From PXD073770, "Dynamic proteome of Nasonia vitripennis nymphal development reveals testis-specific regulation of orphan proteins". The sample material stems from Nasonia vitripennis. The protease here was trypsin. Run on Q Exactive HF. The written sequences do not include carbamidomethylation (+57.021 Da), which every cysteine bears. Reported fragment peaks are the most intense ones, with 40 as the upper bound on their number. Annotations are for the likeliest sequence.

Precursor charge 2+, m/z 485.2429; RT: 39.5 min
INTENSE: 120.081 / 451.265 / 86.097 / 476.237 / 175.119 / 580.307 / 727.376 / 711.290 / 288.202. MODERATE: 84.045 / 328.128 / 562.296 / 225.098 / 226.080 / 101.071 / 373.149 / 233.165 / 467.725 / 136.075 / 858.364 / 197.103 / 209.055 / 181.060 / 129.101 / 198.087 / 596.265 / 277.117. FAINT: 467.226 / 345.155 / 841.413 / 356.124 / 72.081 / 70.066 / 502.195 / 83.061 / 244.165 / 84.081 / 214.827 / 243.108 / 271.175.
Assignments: 175.119 [y1 +R]; 288.202 [y2 +I]; 451.265 [y3 +Y]; 580.307 [y4 +E]; 727.376 [y5 +F]; 841.413 [y6 +N]; 243.108 [b2 +QN]; 271.175 [y2-NH3]; 562.296 [y4-H2O]; 225.098 [b2-H2O]; 226.080 [b2-NH3]; 373.149 [b3-NH3]; 502.195 [b4-NH3]; 101.071 [a1]; 476.237 [p-H2O^2]; 277.117 [internal FE]; 84.045 [imm E-H2O]; 86.097 [imm L/I]; 120.081 [imm F]; 136.075 [imm Y]
Leading candidate: QNFEYIR
Confidence: confident
Mods: none; Molecular formula: C44H64N12O13; Explained intensity: 73%; Bond coverage: 6 of 6; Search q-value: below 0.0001; Species: Nasonia vitripennis; Neutral mass: 968.471 Da; Order not fixed by the main ion series: none